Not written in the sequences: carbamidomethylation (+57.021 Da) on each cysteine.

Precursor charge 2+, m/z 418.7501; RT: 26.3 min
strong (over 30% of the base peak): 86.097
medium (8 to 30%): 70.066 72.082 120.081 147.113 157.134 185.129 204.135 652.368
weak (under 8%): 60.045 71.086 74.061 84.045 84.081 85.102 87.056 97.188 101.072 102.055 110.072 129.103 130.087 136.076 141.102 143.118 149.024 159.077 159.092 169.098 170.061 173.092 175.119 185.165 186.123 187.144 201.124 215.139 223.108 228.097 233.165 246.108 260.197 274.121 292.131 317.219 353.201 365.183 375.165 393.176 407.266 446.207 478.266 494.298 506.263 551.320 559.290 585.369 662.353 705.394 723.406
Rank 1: LATGSFLK
Probability correct: 0.99
Modified residues: none
Formula: C39H65N9O11
Error: +6.3 ppm
Share of listed intensity explained: 69%
Bond coverage: 7 of 7
Neutral mass: 835.486 Da
Fragment annotation: immonium S (60.045) | immonium T (74.061) | immonium K-17 (84.081) | immonium L/I (86.097) | immonium F (120.081) | y1-18 (129.103) | y1-17 (130.087) | y1 (147.113) | a2 (157.134) | internal TG (159.077) | internal AT (173.092) | b2 (185.129) | internal TGS-18 (228.097) | internal TGS (246.108) | y2 (260.197) | internal GSF-18 (274.121) | internal GSF (292.131) | y7-18^2 (353.201) | internal TGSF (393.176) | y3 (407.266) | y4 (494.298) | y5 (551.320) | b6-18 (559.290) | y6 (652.368) | y7-18 (705.394) | y7 (723.406)

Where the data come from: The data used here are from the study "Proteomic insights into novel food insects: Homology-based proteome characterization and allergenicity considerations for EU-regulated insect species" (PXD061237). Six edible insect species were profiled by nanoflow LC-MS/MS to build homology-based protein databases and detect allergens. The design compares species rather than treatments. Digestion protease: trypsin. Source instrument: Q Exactive HF.